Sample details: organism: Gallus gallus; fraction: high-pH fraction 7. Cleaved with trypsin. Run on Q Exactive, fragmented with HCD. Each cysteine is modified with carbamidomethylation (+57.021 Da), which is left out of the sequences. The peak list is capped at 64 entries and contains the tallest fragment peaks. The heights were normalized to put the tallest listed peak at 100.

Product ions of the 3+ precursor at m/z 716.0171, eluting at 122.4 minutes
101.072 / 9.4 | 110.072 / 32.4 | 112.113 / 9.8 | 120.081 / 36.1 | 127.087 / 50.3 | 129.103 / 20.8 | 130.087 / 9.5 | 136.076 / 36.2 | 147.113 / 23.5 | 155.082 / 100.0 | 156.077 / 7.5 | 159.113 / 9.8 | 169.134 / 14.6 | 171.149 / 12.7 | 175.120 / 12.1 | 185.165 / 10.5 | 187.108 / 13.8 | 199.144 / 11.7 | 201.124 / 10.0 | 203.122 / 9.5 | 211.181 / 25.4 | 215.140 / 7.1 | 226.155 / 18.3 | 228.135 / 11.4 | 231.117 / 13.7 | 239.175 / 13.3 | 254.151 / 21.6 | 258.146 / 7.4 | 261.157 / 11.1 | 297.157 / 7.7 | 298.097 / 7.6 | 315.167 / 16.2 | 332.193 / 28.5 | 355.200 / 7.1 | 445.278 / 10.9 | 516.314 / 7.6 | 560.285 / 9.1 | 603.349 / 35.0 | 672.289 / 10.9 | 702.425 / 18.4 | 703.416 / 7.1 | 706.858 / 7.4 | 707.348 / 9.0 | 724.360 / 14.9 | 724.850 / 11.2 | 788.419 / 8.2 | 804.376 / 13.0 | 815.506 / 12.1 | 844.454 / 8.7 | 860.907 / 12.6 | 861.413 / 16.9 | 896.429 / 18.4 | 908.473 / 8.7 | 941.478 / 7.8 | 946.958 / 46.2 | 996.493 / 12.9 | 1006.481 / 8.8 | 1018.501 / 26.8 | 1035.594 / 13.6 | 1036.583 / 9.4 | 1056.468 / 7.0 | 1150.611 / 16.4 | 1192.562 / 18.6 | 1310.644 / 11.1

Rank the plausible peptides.
GPVTALCHCN[Deamidated]GYLVSAIGQK
Estimated confidence: 98%

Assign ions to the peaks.
101.072 -> immonium Q, 110.072 -> immonium H, 127.087 -> a2, 129.103 -> y1-H2O, 130.087 -> y1-NH3, 136.076 -> immonium Y, 147.113 -> y1, 155.082 -> b2, 159.113 -> internal VS-CO, 187.108 -> internal VS, 201.124 -> internal VT, 226.155 -> a3, 254.151 -> b3, 258.146 -> y2-NH3, 298.097 -> internal CH, 315.167 -> y3-NH3, 332.193 -> y3, 355.200 -> b4, 445.278 -> y4, 516.314 -> y5, 603.349 -> y6, 702.425 -> y7, 724.360 -> y13++, 804.376 -> y14++, 815.506 -> y8, 860.907 -> y15++, 861.413 -> y15++ M+1, 896.429 -> y16++, 946.958 -> y17++, 996.493 -> y18++, 1035.594 -> y10, 1150.611 -> y11, 1310.644 -> y12

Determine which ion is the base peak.
The ion at m/z 155.082 is b2, corresponding to the first 2 residues (GP), charge 1+.

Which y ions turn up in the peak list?
y1, y3, y4, y5, y6, y7, y8, y10, y11, y12, y13, y14, y15, y16, y17 and y18.

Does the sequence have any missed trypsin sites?
No missed sites.